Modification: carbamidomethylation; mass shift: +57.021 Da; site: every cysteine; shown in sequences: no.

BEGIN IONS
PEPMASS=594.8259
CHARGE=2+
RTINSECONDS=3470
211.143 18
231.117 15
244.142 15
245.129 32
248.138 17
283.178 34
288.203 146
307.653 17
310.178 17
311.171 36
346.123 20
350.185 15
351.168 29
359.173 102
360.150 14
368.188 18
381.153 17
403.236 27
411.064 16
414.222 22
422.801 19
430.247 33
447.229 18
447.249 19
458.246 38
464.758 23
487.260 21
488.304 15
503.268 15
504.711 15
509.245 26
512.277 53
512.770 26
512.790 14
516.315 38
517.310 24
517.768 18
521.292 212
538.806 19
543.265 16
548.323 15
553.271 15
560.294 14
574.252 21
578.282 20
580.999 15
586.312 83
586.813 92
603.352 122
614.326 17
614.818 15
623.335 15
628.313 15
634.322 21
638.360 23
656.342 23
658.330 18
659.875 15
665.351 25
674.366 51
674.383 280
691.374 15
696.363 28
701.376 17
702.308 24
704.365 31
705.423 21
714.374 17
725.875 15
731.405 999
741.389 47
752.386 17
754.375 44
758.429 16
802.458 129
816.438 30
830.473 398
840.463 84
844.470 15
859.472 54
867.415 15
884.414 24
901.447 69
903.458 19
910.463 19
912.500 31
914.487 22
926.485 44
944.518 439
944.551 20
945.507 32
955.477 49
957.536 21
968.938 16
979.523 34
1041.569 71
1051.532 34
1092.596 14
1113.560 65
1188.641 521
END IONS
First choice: FPNVGASIDLR, probability 99%
Modifications: none
Monoisotopic mass: 1187.6299 Da
Precursor mass error: +6.2 ppm
Share of listed intensity explained: 67%
Backbone bonds with an ion: 9 of 10
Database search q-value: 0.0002
Measured neutral mass: 1187.637 Da
Assigned peaks: 288.203 [y2] | 403.236 [y3] | 516.315 [y4] | 603.352 [y5] | 674.383 [y6] | 731.405 [y7] | 830.473 [y8] | 944.518 [y9] | 1041.569 [y10] | 521.292 [y10^2] | 245.129 [b2] | 359.173 [b3] | 458.246 [b4] | 901.447 [b9] | 714.374 [y7-NH3] | 512.277 [y10-H2O^2] | 512.770 [y10-NH3^2] | 884.414 [b9-NH3] | 430.247 [a4] | 586.312 [parent-NH3^2] | 1188.641 [parent] | 311.171 [PNV internal] | 586.813 [parent-NH3^2 isotope]

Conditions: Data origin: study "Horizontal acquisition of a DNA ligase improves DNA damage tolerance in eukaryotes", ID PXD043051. Organism(s): Adineta vaga. Sample conditions: material: whole animal soluble protein extract. Proteins were proteolysed with trypsin. Note that the instrument was timsTOF Pro.